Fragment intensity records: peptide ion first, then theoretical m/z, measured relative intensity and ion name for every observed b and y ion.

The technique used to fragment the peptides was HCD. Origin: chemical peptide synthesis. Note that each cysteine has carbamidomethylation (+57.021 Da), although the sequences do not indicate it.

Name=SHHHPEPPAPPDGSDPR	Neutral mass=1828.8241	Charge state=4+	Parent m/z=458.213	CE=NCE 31
Peak m/z | Int. | assignment
175.119 | 5.7 | y1
225.098 | 6.1 | b2
272.172 | 100.0 | y2
274.793 | 0.5 | b7+++
362.157 | 4.0 | b3
363.159 | 5.6 | b6++
372.170 | 1.4 | y7++
387.199 | 0.4 | y3
411.686 | 43.0 | b7++
420.696 | 2.9 | y8++
460.212 | 16.9 | b8++
495.731 | 75.8 | b9++
499.216 | 14.7 | b4
531.252 | 10.5 | y5
544.257 | 2.5 | b10++
646.279 | 10.0 | y6
725.311 | 29.5 | b6
743.332 | 23.3 | y7
822.364 | 1.4 | b7
990.454 | 3.1 | b9

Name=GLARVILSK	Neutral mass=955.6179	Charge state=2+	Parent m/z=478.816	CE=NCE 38
Peak m/z | Int. | assignment
147.113 | 74.7 | y1
171.113 | 20.5 | b2
199.629 | 3.1 | b4++
234.145 | 100.0 | y2
242.150 | 4.0 | b3
249.163 | 5.6 | b5++
305.705 | 5.8 | b6++
347.229 | 17.5 | y3
358.245 | 0.4 | y6++
393.763 | 1.3 | y7++
398.251 | 51.3 | b4
405.763 | 0.9 | b8++
450.305 | 1.6 | y8++
460.313 | 3.4 | y4
497.319 | 61.2 | b5
559.381 | 2.2 | y5
610.404 | 98.9 | b6
715.482 | 1.9 | y6
723.488 | 49.6 | b7
786.520 | 12.3 | y7
810.520 | 14.0 | b8

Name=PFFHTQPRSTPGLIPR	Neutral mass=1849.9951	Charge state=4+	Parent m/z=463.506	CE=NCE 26
Peak m/z | Int. | assignment
136.589 | 3.0 | y2++
175.119 | 16.3 | y1
193.132 | 5.4 | y3++
245.128 | 6.3 | b2
265.132 | 3.2 | b4++
272.172 | 100.0 | y2
315.655 | 0.8 | b5++
326.711 | 12.4 | y6++
379.685 | 2.9 | b6++
385.256 | 36.8 | y3
392.197 | 3.3 | b3
400.537 | 3.6 | b10+++
451.895 | 12.2 | b12+++
487.276 | 13.7 | y13+++
498.340 | 13.4 | y4
529.256 | 7.0 | b4
536.299 | 13.9 | y14+++
547.327 | 37.8 | y10++
555.361 | 20.7 | y5
585.321 | 31.5 | y15+++
600.301 | 20.4 | b10++
611.357 | 8.7 | y11++
630.303 | 1.3 | b5
652.414 | 5.8 | y6
661.881 | 16.5 | y12++
677.339 | 86.9 | b12++
730.410 | 10.0 | y13++
733.881 | 62.2 | b13++
758.362 | 2.8 | b6

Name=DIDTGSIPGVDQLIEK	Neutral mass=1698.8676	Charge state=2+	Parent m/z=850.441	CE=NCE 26
Peak m/z | Int. | assignment
147.113 | 0.8 | y1
229.118 | 3.9 | b2
276.155 | 2.2 | y2
344.145 | 3.9 | b3
389.239 | 1.4 | y3
445.193 | 5.2 | b4
499.779 | 3.3 | y9++
502.214 | 3.6 | b5
502.324 | 0.9 | y4
556.322 | 0.7 | y10++
589.246 | 10.5 | b6
630.382 | 2.6 | y5
678.872 | 0.7 | y13++
702.330 | 6.2 | b7
736.386 | 0.6 | y14++
745.409 | 3.9 | y6
799.383 | 0.2 | b8
844.477 | 0.8 | y7
901.499 | 2.8 | y8
955.473 | 0.6 | b10
998.552 | 100.0 | y9
1111.636 | 5.0 | y10
1198.668 | 3.6 | y11
1255.689 | 4.9 | y12
1311.643 | 0.2 | b13
1356.737 | 1.2 | y13
1471.764 | 1.0 | y14

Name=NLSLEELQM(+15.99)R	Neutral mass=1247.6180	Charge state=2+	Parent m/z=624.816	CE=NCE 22
Peak m/z | Int. | assignment
175.119 | 4.2 | y1
228.134 | 68.8 | b2
315.166 | 13.6 | b3
322.154 | 8.2 | y2
411.195 | 1.1 | y6++
428.250 | 4.3 | b4
450.213 | 19.9 | y3
467.737 | 2.9 | y7++
511.253 | 13.2 | y8++
557.293 | 7.5 | b5
563.297 | 14.7 | y4
567.795 | 10.0 | y9++
686.336 | 5.3 | b6
692.340 | 25.8 | y5
799.420 | 5.3 | b7
821.382 | 47.0 | y6
927.478 | 1.6 | b8
934.466 | 35.3 | y7
1021.498 | 100.0 | y8
1074.514 | 1.8 | b9

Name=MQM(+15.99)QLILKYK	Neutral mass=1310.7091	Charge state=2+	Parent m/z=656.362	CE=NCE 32
Peak m/z | Int. | assignment
147.113 | 77.0 | y1
260.106 | 100.0 | b2
310.176 | 94.1 | y2
407.142 | 16.3 | b3
438.271 | 66.3 | y3
526.812 | 25.3 | y8++
535.200 | 15.8 | b4
551.355 | 69.5 | y4
590.842 | 15.2 | y9++
648.284 | 34.7 | b5
664.439 | 51.0 | y5
761.368 | 19.8 | b6
777.523 | 35.4 | y6
874.453 | 10.3 | b7
905.582 | 36.4 | y7
1052.617 | 66.5 | y8
1180.676 | 6.1 | y9

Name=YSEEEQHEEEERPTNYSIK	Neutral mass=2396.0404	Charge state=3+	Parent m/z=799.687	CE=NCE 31
Peak m/z | Int. | assignment
147.113 | 67.7 | y1
251.103 | 46.2 | b2
260.197 | 27.0 | y2
347.229 | 18.5 | y3
380.145 | 14.4 | b3
489.772 | 11.2 | y8++
509.188 | 15.7 | b4
510.292 | 8.7 | y4
554.293 | 49.3 | y9++
618.815 | 13.1 | y10++
638.230 | 8.6 | b5
683.336 | 20.1 | y11++
747.857 | 44.9 | y12++
766.289 | 5.4 | b6
816.387 | 100.0 | y13++
822.436 | 24.3 | y7
880.416 | 42.4 | y14++
887.364 | 3.1 | b14++
903.348 | 9.8 | b7
944.385 | 38.9 | b15++
944.937 | 72.9 | y15++
978.537 | 6.4 | y8
1009.458 | 56.0 | y16++
1025.917 | 16.4 | b16++
1032.391 | 9.6 | b8
1069.433 | 42.9 | b17++
1073.980 | 61.9 | y17++
1107.579 | 9.6 | y9
1117.496 | 68.5 | y18++
1125.975 | 13.3 | b18++
1161.433 | 8.8 | b9
1236.622 | 6.4 | y10
1290.476 | 8.0 | b10
1365.664 | 9.9 | y11
1419.518 | 2.4 | b11
1494.707 | 8.1 | y12
1575.619 | 3.1 | b12
1631.766 | 3.9 | y13

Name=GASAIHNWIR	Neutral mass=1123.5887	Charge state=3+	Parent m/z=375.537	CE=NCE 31
Peak m/z | Int. | assignment
129.066 | 31.3 | b2
175.119 | 46.7 | y1
288.203 | 22.6 | y2
363.196 | 96.7 | y5++
419.738 | 15.2 | y6++
455.256 | 10.4 | y7++
474.282 | 32.9 | y3
498.772 | 15.9 | y8++
588.325 | 100.0 | y4
725.384 | 93.3 | y5
838.468 | 14.9 | y6

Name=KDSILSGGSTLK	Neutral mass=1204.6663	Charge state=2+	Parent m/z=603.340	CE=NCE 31
Peak m/z | Int. | assignment
147.113 | 36.2 | y1
244.129 | 46.3 | b2
260.197 | 17.4 | y2
331.161 | 11.0 | b3
361.245 | 8.3 | y3
379.706 | 0.9 | b8++
444.245 | 14.9 | b4
448.277 | 6.1 | y4
505.298 | 7.0 | y5
557.329 | 15.3 | b5
562.320 | 36.0 | y6
644.361 | 5.5 | b6
649.352 | 96.9 | y7
701.383 | 2.4 | b7
758.404 | 4.6 | b8
762.436 | 100.0 | y8
845.436 | 4.7 | b9
875.520 | 21.9 | y9
946.484 | 17.2 | b10
962.552 | 65.7 | y10
1059.568 | 18.7 | b11
1077.579 | 74.1 | y11

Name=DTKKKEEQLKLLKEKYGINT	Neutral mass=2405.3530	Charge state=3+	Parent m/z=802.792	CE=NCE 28
Peak m/z | Int. | assignment
120.066 | 8.5 | y1
217.082 | 22.5 | b2
234.108 | 42.1 | y2
345.177 | 11.5 | b3
404.214 | 3.0 | y4
473.272 | 22.1 | b4
476.759 | 5.5 | y8++
494.259 | 3.5 | b8++
533.301 | 5.4 | y9++
550.801 | 41.5 | b9++
567.277 | 13.6 | y5
589.843 | 16.8 | y10++
601.367 | 8.8 | b5
614.848 | 74.6 | b10++
653.890 | 19.3 | y11++
671.390 | 89.9 | b11++
695.372 | 18.8 | y6
710.432 | 15.7 | y12++
727.932 | 100.0 | b12++
730.409 | 8.9 | b6
774.461 | 11.7 | y13++
791.980 | 47.9 | b13++
824.415 | 44.2 | y7
838.983 | 13.2 | y14++
856.501 | 17.6 | b14++
859.452 | 10.8 | b7
903.504 | 35.0 | y15++
920.549 | 18.7 | b15++
952.510 | 56.5 | y8
967.552 | 66.9 | y16++
987.511 | 7.4 | b8
1002.080 | 14.2 | b16++
1030.591 | 20.5 | b17++
1031.599 | 59.4 | y17++
1065.594 | 39.2 | y9
1087.133 | 54.3 | b18++
1100.595 | 15.6 | b9
1144.155 | 4.5 | b19++
1178.678 | 27.6 | y10
1306.773 | 5.1 | y11